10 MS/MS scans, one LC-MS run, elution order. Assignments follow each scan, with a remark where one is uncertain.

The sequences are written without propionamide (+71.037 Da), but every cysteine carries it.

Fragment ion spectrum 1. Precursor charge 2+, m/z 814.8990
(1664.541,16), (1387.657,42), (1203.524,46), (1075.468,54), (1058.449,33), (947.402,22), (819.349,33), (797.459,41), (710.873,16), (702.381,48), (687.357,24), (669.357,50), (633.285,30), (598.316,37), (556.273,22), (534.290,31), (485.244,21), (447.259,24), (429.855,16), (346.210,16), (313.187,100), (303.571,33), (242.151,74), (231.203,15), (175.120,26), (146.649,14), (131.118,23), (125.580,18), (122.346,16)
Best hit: IQALQQQADEAE[Methyl]DR
Match probability: 0.40
Other contenders: IQALQQQADE[Methyl]AEDR [0.40]
The site of the modification is ambiguous.
Taxon: Bos taurus
Observed mass: 1627.783 Da
Ions assigned, assuming the first:
(1664.541,16) = ?, (1387.657,42) = y12, (1203.524,46) = y10, (1075.468,54) = y9, (1058.449,33) = y9-NH3, (947.402,22) = y8, (819.349,33) = y7, (797.459,41) = ?, (710.873,16) = ?, (702.381,48) = ?, (687.357,24) = ?, (669.357,50) = ?, (633.285,30) = y5, (598.316,37) = ?, (556.273,22) = ?, (534.290,31) = ?, (485.244,21) = ?, (447.259,24) = ?, (429.855,16) = ?, (346.210,16) = ?, (313.187,100) = b3, (303.571,33) = ?, (242.151,74) = b2, (231.203,15) = ?, (175.120,26) = y1, (146.649,14) = ?, (131.118,23) = ?, (125.580,18) = ?, (122.346,16) = ?

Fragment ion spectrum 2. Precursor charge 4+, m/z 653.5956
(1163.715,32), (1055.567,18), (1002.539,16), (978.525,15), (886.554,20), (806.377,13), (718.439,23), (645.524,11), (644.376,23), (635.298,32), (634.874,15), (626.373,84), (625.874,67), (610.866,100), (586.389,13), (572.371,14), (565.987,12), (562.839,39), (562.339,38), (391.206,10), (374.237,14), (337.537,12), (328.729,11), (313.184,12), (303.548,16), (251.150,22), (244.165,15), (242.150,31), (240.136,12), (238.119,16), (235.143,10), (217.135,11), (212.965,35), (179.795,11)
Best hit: AVAAASGGAGDAM[Oxidation]ESGKPGPVQVVLVQK with an M+1 precursor
Match probability: 0.90
Chemical formula: C111H188N32O38S
Cleavages seen: 7 of 27
Taxon: Bos taurus
Observed mass: 2610.353 Da (M+1 peak)
Ions assigned:
(1163.715,32) = y11, (1055.567,18) = ?, (1002.539,16) = ?, (978.525,15) = ?, (886.554,20) = ?, (806.377,13) = ?, (718.439,23) = y14++, (645.524,11) = ?, (644.376,23) = ?, (635.298,32) = ?, (634.874,15) = ?, (626.373,84) = ?, (625.874,67) = ?, (610.866,100) = ?, (586.389,13) = y5, (572.371,14) = ?, (565.987,12) = ?, (562.839,39) = ?, (562.339,38) = ?, (391.206,10) = ?, (374.237,14) = y3, (337.537,12) = ?, (328.729,11) = ?, (313.184,12) = b4, (303.548,16) = ?, (251.150,22) = ?, (244.165,15) = y4++, (242.150,31) = b3, (240.136,12) = ?, (238.119,16) = ?, (235.143,10) = ?, (217.135,11) = ?, (212.965,35) = ?, (179.795,11) = ?

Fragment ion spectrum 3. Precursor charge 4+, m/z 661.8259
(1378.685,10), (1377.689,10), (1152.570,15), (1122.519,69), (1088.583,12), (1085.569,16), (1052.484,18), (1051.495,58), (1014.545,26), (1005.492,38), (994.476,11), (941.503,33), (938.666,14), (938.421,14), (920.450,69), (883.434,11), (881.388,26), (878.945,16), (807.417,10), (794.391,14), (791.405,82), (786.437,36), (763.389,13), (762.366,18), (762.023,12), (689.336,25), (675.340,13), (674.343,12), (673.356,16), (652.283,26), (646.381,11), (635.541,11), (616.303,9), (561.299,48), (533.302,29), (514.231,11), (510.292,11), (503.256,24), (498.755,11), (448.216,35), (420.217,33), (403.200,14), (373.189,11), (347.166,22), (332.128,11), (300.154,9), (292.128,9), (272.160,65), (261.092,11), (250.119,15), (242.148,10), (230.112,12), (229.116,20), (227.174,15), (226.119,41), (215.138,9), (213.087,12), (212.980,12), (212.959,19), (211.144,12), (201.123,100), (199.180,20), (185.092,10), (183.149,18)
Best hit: GHN[Deamidated]GWVTQIATTPQFPDM[Oxidation]ILSASR
Match probability: 0.80
Observed mass: 2643.274 Da
Ions assigned:
(1378.685,10) = y12 isotope, (1377.689,10) = y12, (1152.570,15) = y10, (1122.519,69) = ?, (1088.583,12) = ?, (1085.569,16) = ?, (1052.484,18) = ?, (1051.495,58) = ?, (1014.545,26) = ?, (1005.492,38) = y9, (994.476,11) = b9, (941.503,33) = y9-CH4SO, (938.666,14) = ?, (938.421,14) = ?, (920.450,69) = ?, (883.434,11) = ?, (881.388,26) = b8, (878.945,16) = ?, (807.417,10) = ?, (794.391,14) = ?, (791.405,82) = ?, (786.437,36) = ?, (763.389,13) = ?, (762.366,18) = ?, (762.023,12) = ?, (689.336,25) = y12++, (675.340,13) = ?, (674.343,12) = ?, (673.356,16) = ?, (652.283,26) = b6, (646.381,11) = y6, (635.541,11) = ?, (616.303,9) = ?, (561.299,48) = ?, (533.302,29) = y5, (514.231,11) = ?, (510.292,11) = ?, (503.256,24) = y9++, (498.755,11) = ?, (448.216,35) = ?, (420.217,33) = y4, (403.200,14) = y4-NH3, (373.189,11) = ?, (347.166,22) = ?, (332.128,11) = ?, (300.154,9) = ?, (292.128,9) = ?, (272.160,65) = ?, (261.092,11) = ?, (250.119,15) = ?, (242.148,10) = ?, (230.112,12) = ?, (229.116,20) = ?, (227.174,15) = ?, (226.119,41) = ?, (215.138,9) = ?, (213.087,12) = ?, (212.980,12) = ?, (212.959,19) = ?, (211.144,12) = ?, (201.123,100) = ?, (199.180,20) = ?, (185.092,10) = ?, (183.149,18) = ?

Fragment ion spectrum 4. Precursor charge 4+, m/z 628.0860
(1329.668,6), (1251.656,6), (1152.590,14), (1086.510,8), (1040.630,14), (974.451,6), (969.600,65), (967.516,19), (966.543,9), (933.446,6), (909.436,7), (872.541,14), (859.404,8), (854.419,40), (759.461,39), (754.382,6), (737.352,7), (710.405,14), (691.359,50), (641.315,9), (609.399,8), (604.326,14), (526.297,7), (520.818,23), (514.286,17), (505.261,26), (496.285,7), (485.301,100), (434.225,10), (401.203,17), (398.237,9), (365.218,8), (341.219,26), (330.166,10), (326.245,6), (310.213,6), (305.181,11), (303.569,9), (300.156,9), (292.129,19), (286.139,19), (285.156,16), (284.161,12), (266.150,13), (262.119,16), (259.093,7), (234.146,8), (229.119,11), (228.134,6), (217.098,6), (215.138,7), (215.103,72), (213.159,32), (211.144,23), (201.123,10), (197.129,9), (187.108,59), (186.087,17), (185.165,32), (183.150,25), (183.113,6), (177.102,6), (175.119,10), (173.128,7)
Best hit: VILPVSVEEYQVGQLYSVAEASK with an M+1 precursor
Match probability: 0.98
Chemical formula: C114H182N26O37
Cleavages seen: 14 of 22
Taxon: Bos taurus
Observed mass: 2508.315 Da (M+1 peak)
Ions assigned:
(1329.668,6) = ?, (1251.656,6) = y12, (1152.590,14) = y11, (1086.510,8) = ?, (1040.630,14) = ?, (974.451,6) = ?, (969.600,65) = ?, (967.516,19) = y9, (966.543,9) = b9, (933.446,6) = ?, (909.436,7) = ?, (872.541,14) = ?, (859.404,8) = ?, (854.419,40) = y8, (759.461,39) = ?, (754.382,6) = ?, (737.352,7) = ?, (710.405,14) = ?, (691.359,50) = y7, (641.315,9) = internal PVSVEE, (609.399,8) = b6, (604.326,14) = y6, (526.297,7) = ?, (520.818,23) = ?, (514.286,17) = ?, (505.261,26) = y5, (496.285,7) = ?, (485.301,100) = ?, (434.225,10) = y4, (401.203,17) = ?, (398.237,9) = internal VGQL, (365.218,8) = ?, (341.219,26) = ?, (330.166,10) = ?, (326.245,6) = b3, (310.213,6) = internal LPV, (305.181,11) = y3, (303.569,9) = ?, (300.156,9) = internal VAE, (292.129,19) = ?, (286.139,19) = ?, (285.156,16) = internal QVG, (284.161,12) = internal PVS, (266.150,13) = internal PVS-H2O, (262.119,16) = ?, (259.093,7) = ?, (234.146,8) = y2, (229.119,11) = ?, (228.134,6) = ?, (217.098,6) = ?, (215.138,7) = ?, (215.103,72) = ?, (213.159,32) = b2, (211.144,23) = ?, (201.123,10) = ?, (197.129,9) = ?, (187.108,59) = ?, (186.087,17) = ?, (185.165,32) = a2, (183.150,25) = ?, (183.113,6) = ?, (177.102,6) = ?, (175.119,10) = ?, (173.128,7) = ?

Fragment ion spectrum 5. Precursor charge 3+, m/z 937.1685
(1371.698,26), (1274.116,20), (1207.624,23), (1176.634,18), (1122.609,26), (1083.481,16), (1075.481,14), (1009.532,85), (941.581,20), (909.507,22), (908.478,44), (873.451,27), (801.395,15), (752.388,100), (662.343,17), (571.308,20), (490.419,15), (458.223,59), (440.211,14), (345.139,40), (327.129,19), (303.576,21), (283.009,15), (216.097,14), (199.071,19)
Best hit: DTQLITVDEKLDITTITGVPEEHIK with an M+1 precursor
Match probability: 0.90
Chemical formula: C123H206N30O44
Cleavages seen: 8 of 24
Taxon: Bos taurus
Observed mass: 2808.484 Da (M+1 peak)
Ions assigned:
(1371.698,26) = b12, (1274.116,20) = ?, (1207.624,23) = ?, (1176.634,18) = ?, (1122.609,26) = y10, (1083.481,16) = ?, (1075.481,14) = ?, (1009.532,85) = y9, (941.581,20) = ?, (909.507,22) = ?, (908.478,44) = y8, (873.451,27) = ?, (801.395,15) = ?, (752.388,100) = y6, (662.343,17) = ?, (571.308,20) = b5, (490.419,15) = ?, (458.223,59) = b4, (440.211,14) = b4-H2O, (345.139,40) = b3, (327.129,19) = b3-H2O, (303.576,21) = ?, (283.009,15) = ?, (216.097,14) = ?, (199.071,19) = b2-H2O

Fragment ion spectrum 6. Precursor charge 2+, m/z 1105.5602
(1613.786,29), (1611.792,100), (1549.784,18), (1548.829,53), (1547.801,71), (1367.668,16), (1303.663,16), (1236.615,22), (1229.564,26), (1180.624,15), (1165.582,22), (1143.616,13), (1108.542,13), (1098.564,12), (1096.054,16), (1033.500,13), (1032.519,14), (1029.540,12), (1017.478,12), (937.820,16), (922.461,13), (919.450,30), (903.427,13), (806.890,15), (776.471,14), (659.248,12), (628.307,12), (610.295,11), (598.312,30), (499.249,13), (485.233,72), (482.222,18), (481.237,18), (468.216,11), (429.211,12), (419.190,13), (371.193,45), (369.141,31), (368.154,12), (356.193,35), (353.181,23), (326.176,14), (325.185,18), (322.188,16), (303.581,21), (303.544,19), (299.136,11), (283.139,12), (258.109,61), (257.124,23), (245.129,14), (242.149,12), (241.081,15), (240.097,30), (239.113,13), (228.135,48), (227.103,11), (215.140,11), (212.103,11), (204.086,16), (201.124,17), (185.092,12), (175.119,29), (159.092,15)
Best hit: VQQELPFMATENIIM[Oxidation]AMVK with an M+1 precursor
Match probability: 0.45
Other contenders: VQQELPFMATENIIMAM[Oxidation]VK with an M+1 precursor [0.40]
The site of the modification is ambiguous.
Taxon: Bos taurus
Observed mass: 2209.106 Da (M+1 peak)
Ions assigned, assuming the first:
(1613.786,29) = ?, (1611.792,100) = y14, (1549.784,18) = ?, (1548.829,53) = ?, (1547.801,71) = ?, (1367.668,16) = y12, (1303.663,16) = y12-CH4SO, (1236.615,22) = y11, (1229.564,26) = ?, (1180.624,15) = ?, (1165.582,22) = y10, (1143.616,13) = ?, (1108.542,13) = ?, (1098.564,12) = ?, (1096.054,16) = p-H2O++, (1033.500,13) = ?, (1032.519,14) = ?, (1029.540,12) = ?, (1017.478,12) = ?, (937.820,16) = ?, (922.461,13) = ?, (919.450,30) = ?, (903.427,13) = ?, (806.890,15) = ?, (776.471,14) = ?, (659.248,12) = ?, (628.307,12) = ?, (610.295,11) = y11-NH3++, (598.312,30) = b5, (499.249,13) = internal QQEL, (485.233,72) = b4, (482.222,18) = ?, (481.237,18) = ?, (468.216,11) = b4-NH3, (429.211,12) = ?, (419.190,13) = ?, (371.193,45) = internal QEL, (369.141,31) = ?, (368.154,12) = ?, (356.193,35) = b3, (353.181,23) = internal QEL-H2O, (326.176,14) = ?, (325.185,18) = ?, (322.188,16) = ?, (303.581,21) = ?, (303.544,19) = ?, (299.136,11) = ?, (283.139,12) = ?, (258.109,61) = ?, (257.124,23) = ?, (245.129,14) = ?, (242.149,12) = ?, (241.081,15) = ?, (240.097,30) = ?, (239.113,13) = ?, (228.135,48) = b2, (227.103,11) = ?, (215.140,11) = ?, (212.103,11) = ?, (204.086,16) = ?, (201.124,17) = ?, (185.092,12) = ?, (175.119,29) = ?, (159.092,15) = ?

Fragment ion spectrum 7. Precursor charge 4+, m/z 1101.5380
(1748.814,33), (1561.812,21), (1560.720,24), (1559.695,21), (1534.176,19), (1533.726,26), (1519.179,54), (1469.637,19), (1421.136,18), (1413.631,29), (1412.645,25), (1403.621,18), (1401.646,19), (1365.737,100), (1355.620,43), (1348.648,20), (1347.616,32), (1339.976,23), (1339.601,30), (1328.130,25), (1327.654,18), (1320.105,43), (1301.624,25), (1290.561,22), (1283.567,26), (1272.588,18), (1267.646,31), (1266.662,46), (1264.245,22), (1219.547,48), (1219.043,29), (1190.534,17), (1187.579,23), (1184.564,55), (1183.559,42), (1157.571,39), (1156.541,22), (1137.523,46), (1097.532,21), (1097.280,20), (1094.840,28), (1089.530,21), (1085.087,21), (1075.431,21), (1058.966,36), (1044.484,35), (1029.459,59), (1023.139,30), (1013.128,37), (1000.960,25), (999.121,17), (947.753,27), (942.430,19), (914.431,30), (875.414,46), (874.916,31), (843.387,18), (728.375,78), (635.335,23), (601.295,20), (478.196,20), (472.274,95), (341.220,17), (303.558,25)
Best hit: LSSVLLNSHTDVVPVFQEYWSHDPFEAFKDADGYIYGR with an M+1 precursor
Match probability: 0.90
Chemical formula: C204H289N49O61
Cleavages seen: 16 of 37
Taxon: Bos taurus
Observed mass: 4402.123 Da (M+1 peak)
Ions assigned:
(1748.814,33) = y15, (1561.812,21) = ?, (1560.720,24) = ?, (1559.695,21) = y26-H2O++, (1534.176,19) = ?, (1533.726,26) = ?, (1519.179,54) = y25++, (1469.637,19) = ?, (1421.136,18) = y23++, (1413.631,29) = ?, (1412.645,25) = y23-NH3++, (1403.621,18) = ?, (1401.646,19) = ?, (1365.737,100) = b13, (1355.620,43) = ?, (1348.648,20) = ?, (1347.616,32) = y22++, (1339.976,23) = ?, (1339.601,30) = ?, (1328.130,25) = ?, (1327.654,18) = b23++, (1320.105,43) = ?, (1301.624,25) = y33+++, (1290.561,22) = ?, (1283.567,26) = y21++, (1272.588,18) = ?, (1267.646,31) = ?, (1266.662,46) = b12, (1264.245,22) = ?, (1219.547,48) = y20++ isotope, (1219.043,29) = y20++, (1190.534,17) = ?, (1187.579,23) = ?, (1184.564,55) = ?, (1183.559,42) = ?, (1157.571,39) = y10, (1156.541,22) = ?, (1137.523,46) = y19++, (1097.532,21) = ?, (1097.280,20) = ?, (1094.840,28) = ?, (1089.530,21) = ?, (1085.087,21) = ?, (1075.431,21) = ?, (1058.966,36) = ?, (1044.484,35) = y18++, (1029.459,59) = y9, (1023.139,30) = ?, (1013.128,37) = y25+++, (1000.960,25) = y17++, (999.121,17) = ?, (947.753,27) = y23+++, (942.430,19) = ?, (914.431,30) = y8, (875.414,46) = y15++ isotope, (874.916,31) = y15++, (843.387,18) = y7, (728.375,78) = y6, (635.335,23) = ?, (601.295,20) = internal PVFQE, (478.196,20) = ?, (472.274,95) = ?, (341.220,17) = internal LLN, (303.558,25) = ?

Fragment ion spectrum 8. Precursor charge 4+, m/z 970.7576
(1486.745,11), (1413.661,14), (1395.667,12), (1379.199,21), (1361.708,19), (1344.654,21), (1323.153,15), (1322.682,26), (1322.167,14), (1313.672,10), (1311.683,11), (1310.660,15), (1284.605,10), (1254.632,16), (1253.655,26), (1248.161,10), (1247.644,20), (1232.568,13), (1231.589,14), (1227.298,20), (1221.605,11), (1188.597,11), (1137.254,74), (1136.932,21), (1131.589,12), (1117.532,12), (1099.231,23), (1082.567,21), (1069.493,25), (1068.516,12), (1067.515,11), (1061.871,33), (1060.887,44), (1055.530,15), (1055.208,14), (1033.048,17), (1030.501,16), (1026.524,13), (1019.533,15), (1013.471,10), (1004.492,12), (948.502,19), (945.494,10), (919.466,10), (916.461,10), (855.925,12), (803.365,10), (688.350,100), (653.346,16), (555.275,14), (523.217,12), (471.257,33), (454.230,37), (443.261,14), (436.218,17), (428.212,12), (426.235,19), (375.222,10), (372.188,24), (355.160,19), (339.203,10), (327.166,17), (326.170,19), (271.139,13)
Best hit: SLGNVIDPLDVIHGVTLQGLHDQLLNSNLDPSEVEK with an M+1 precursor
Match probability: 0.90
Chemical formula: C169H276N46O58
Cleavages seen: 17 of 35
Taxon: Bos taurus
Observed mass: 3879.001 Da (M+1 peak)
Ions assigned:
(1486.745,11) = ?, (1413.661,14) = ?, (1395.667,12) = ?, (1379.199,21) = ?, (1361.708,19) = ?, (1344.654,21) = y12, (1323.153,15) = ?, (1322.682,26) = ?, (1322.167,14) = y24++, (1313.672,10) = y24-NH3++, (1311.683,11) = ?, (1310.660,15) = ?, (1284.605,10) = ?, (1254.632,16) = ?, (1253.655,26) = y23++, (1248.161,10) = ?, (1247.644,20) = ?, (1232.568,13) = ?, (1231.589,14) = y11, (1227.298,20) = ?, (1221.605,11) = ?, (1188.597,11) = ?, (1137.254,74) = ?, (1136.932,21) = y31+++, (1131.589,12) = ?, (1117.532,12) = y10, (1099.231,23) = y30+++, (1082.567,21) = ?, (1069.493,25) = ?, (1068.516,12) = y19++, (1067.515,11) = ?, (1061.871,33) = ?, (1060.887,44) = y29+++, (1055.530,15) = ?, (1055.208,14) = ?, (1033.048,17) = ?, (1030.501,16) = y9, (1026.524,13) = ?, (1019.533,15) = ?, (1013.471,10) = y9-NH3, (1004.492,12) = y18++, (948.502,19) = ?, (945.494,10) = ?, (919.466,10) = y16++, (916.461,10) = y8, (855.925,12) = ?, (803.365,10) = y7, (688.350,100) = y6, (653.346,16) = ?, (555.275,14) = ?, (523.217,12) = ?, (471.257,33) = b5, (454.230,37) = b5-NH3, (443.261,14) = a5, (436.218,17) = ?, (428.212,12) = ?, (426.235,19) = ?, (375.222,10) = y3, (372.188,24) = b4, (355.160,19) = b4-NH3, (339.203,10) = ?, (327.166,17) = ?, (326.170,19) = internal IDP, (271.139,13) = internal GNV

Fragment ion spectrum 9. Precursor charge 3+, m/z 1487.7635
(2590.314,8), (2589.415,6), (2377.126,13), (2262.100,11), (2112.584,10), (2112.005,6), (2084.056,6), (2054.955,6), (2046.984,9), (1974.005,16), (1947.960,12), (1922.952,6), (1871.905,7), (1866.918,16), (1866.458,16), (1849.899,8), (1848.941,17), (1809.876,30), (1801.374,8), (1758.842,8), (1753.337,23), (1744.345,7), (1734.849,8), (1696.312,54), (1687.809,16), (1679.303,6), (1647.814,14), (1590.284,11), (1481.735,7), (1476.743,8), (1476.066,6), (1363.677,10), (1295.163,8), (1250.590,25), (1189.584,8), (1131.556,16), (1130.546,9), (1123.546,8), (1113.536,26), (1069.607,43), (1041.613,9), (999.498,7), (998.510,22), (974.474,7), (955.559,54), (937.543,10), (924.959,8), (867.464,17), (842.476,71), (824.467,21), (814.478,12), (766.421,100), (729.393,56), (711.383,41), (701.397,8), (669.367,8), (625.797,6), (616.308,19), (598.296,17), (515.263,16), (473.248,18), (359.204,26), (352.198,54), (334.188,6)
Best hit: THLYTLILNPDNSFEILVDQSVVNSGNLLHDMTPPVNPSR with an M+1 precursor
Match probability: 0.98
Chemical formula: C197H311N53O63S
Cleavages seen: 26 of 39
Taxon: Bos taurus
Observed mass: 4460.269 Da (M+1 peak)
Ions assigned:
(2590.314,8) = ?, (2589.415,6) = ?, (2377.126,13) = y22, (2262.100,11) = y21, (2112.584,10) = ?, (2112.005,6) = ?, (2084.056,6) = ?, (2054.955,6) = ?, (2046.984,9) = ?, (1974.005,16) = ?, (1947.960,12) = y18, (1922.952,6) = y35++, (1871.905,7) = ?, (1866.918,16) = ?, (1866.458,16) = y34++, (1849.899,8) = ?, (1848.941,17) = ?, (1809.876,30) = y33++, (1801.374,8) = y33-NH3++, (1758.842,8) = b15, (1753.337,23) = y32++, (1744.345,7) = y32-H2O++, (1734.849,8) = y16, (1696.312,54) = y31++, (1687.809,16) = y31-NH3++, (1679.303,6) = ?, (1647.814,14) = y15, (1590.284,11) = y29++, (1481.735,7) = p-NH3+++, (1476.743,8) = y13, (1476.066,6) = ?, (1363.677,10) = y12, (1295.163,8) = y24++, (1250.590,25) = y11, (1189.584,8) = ?, (1131.556,16) = y21++, (1130.546,9) = ?, (1123.546,8) = ?, (1113.536,26) = y10, (1069.607,43) = b9, (1041.613,9) = a9, (999.498,7) = ?, (998.510,22) = y9, (974.474,7) = y18++, (955.559,54) = b8, (937.543,10) = b8-H2O, (924.959,8) = y17++, (867.464,17) = y8, (842.476,71) = b7, (824.467,21) = b7-H2O, (814.478,12) = a7, (766.421,100) = y7, (729.393,56) = b6, (711.383,41) = b6-H2O, (701.397,8) = a6, (669.367,8) = y6, (625.797,6) = y11++, (616.308,19) = b5, (598.296,17) = b5-H2O, (515.263,16) = b4, (473.248,18) = y4, (359.204,26) = y3, (352.198,54) = b3, (334.188,6) = b3-H2O

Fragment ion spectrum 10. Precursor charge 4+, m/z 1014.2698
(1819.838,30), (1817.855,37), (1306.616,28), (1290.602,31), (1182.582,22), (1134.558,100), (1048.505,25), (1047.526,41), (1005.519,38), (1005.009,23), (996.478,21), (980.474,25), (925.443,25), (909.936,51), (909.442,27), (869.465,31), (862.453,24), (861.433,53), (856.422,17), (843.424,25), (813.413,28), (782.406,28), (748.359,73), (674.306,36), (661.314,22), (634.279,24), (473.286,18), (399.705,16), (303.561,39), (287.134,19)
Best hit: AKGGEEPLPEGLFWLLVTGQIPTEEQVSWLSQEWAK with an M+1 precursor
Match probability: 0.55
Observed mass: 4053.050 Da (M+1 peak)
Ions assigned:
(1819.838,30) = ?, (1817.855,37) = y15, (1306.616,28) = ?, (1290.602,31) = ?, (1182.582,22) = ?, (1134.558,100) = y9, (1048.505,25) = b11-NH3, (1047.526,41) = y8, (1005.519,38) = ?, (1005.009,23) = ?, (996.478,21) = ?, (980.474,25) = ?, (925.443,25) = ?, (909.936,51) = y15++ isotope, (909.442,27) = y15++, (869.465,31) = b16++, (862.453,24) = ?, (861.433,53) = y7, (856.422,17) = ?, (843.424,25) = y7-H2O, (813.413,28) = ?, (782.406,28) = b8, (748.359,73) = y6, (674.306,36) = ?, (661.314,22) = ?, (634.279,24) = ?, (473.286,18) = ?, (399.705,16) = ?, (303.561,39) = ?, (287.134,19) = internal TGQ

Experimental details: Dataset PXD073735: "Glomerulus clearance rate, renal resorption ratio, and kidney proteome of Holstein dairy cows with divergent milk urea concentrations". Organism(s): Bos taurus. The sample: strain: German Holstein; material: kidney cortex and medulla; medium: total mixed ration, 15% crude protein. Proteins were subjected to digestion with trypsin. Instrument for these spectra: Q Exactive HF.